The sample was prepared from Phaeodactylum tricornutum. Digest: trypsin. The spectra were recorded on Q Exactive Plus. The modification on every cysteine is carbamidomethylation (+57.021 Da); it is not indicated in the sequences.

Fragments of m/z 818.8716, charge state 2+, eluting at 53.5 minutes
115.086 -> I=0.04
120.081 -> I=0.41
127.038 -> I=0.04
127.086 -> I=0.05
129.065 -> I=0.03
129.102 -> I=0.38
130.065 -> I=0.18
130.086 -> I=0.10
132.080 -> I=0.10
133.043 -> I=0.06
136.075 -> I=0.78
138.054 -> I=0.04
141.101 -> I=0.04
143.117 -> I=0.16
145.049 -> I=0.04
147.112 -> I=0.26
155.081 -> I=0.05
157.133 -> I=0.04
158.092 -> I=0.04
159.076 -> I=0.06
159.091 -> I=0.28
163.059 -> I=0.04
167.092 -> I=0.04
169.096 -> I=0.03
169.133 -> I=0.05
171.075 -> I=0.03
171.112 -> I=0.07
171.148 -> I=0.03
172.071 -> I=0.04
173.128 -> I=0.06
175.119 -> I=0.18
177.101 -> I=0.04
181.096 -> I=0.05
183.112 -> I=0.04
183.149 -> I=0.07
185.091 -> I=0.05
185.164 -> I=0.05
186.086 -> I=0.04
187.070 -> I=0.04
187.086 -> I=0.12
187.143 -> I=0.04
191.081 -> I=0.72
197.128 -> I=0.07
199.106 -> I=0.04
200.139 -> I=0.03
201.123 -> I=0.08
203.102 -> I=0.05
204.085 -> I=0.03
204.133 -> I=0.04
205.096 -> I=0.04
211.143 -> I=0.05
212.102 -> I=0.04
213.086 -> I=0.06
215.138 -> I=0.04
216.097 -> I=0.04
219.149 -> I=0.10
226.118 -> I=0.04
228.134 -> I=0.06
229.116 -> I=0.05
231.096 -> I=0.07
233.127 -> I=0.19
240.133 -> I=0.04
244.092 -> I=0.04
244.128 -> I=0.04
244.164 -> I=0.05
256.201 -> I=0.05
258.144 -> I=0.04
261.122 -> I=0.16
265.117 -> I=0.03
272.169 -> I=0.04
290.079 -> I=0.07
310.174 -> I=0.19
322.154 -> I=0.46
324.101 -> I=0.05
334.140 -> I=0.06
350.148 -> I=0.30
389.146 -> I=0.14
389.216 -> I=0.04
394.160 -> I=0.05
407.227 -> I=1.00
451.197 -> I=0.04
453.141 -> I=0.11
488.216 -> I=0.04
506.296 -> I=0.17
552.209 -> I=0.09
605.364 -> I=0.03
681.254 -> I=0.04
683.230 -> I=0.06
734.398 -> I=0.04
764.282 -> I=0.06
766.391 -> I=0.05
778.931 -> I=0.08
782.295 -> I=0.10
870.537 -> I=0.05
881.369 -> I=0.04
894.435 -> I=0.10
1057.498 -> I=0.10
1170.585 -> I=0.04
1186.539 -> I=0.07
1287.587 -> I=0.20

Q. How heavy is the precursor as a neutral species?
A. From (m/z − 1.00728) × 2 we get 1635.729 Da.

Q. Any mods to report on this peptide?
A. The answer is no.

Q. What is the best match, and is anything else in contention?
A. YWTEYCEVVPYK (confident)

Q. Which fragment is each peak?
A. y1-H2O+ (129.102) | y1-NH3+ (130.086) | Imm-C(cam) (133.043) | Imm-Y (136.075) | y1+ (147.112) | Imm-W (159.091) | y2+ (310.174) | a2+ (322.154) | b2+ (350.148) | internal-CEV (389.146) | y3-H2O+ (389.216) | internal-TEY (394.160) | y3+ (407.227) | b3+ (451.197) | internal-EYC (453.141) | internal-CEVV (488.216) | y4+ (506.296) | internal-YCEV (552.209) | y5+ (605.364) | y7+ (894.435) | y8+ (1057.498) | y9+ (1186.539) | y10+ (1287.587)

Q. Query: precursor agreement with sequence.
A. Expected m/z 818.8712; deviation +0.4 ppm.

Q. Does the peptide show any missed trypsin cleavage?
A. Count: 0.

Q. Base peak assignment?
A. You are looking at y3+ at m/z 407.227, which corresponds to the last 3 residues (PYK), charge 1+.